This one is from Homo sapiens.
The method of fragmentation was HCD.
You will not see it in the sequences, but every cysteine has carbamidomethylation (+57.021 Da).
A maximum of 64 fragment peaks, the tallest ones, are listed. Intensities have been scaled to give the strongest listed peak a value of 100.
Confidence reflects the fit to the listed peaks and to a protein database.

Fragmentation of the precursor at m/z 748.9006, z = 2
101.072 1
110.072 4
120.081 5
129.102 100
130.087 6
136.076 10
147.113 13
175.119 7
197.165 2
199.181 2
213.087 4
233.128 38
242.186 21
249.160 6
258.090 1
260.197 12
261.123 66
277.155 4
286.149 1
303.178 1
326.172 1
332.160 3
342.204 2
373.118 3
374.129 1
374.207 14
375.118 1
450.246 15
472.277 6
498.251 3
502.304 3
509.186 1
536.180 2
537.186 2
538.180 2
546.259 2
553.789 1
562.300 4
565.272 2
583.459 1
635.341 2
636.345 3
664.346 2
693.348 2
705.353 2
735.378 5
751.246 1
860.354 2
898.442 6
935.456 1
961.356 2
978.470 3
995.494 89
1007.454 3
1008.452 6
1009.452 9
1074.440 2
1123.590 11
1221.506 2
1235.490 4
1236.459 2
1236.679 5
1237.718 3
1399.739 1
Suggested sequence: PYLKPYAVDFQR (99%)
Formula: C72H105N17O18 | Precursor error: +2.9 ppm | Bonds covered: 11 of 11 | Taxon: Homo sapiens | Observed mass: 1495.787 Da
Marked peaks: 995.494: y8 | 261.123: b2 | 233.128: a2 | 242.186: int LK | 450.246: y3 | 374.207: b3 | 1123.590: y9 | 136.076: immonium Y | 175.119: y1 | 898.442: y7 | 249.160: int YL-28 | 1236.679: y10 | 120.081: immonium F | 735.378: y6 | 562.300: y9(2+) | 277.155: int YL | 498.251: y8(2+) | 978.470: y8-17 | 332.160: int PYA | 502.304: b4 | 565.272: y4 | 546.259: int PYAVD | 664.346: y5 | 553.789: y9-17(2+) | 303.178: y2 | 101.072: immonium Q | 1399.739: y11 | 286.149: y2-17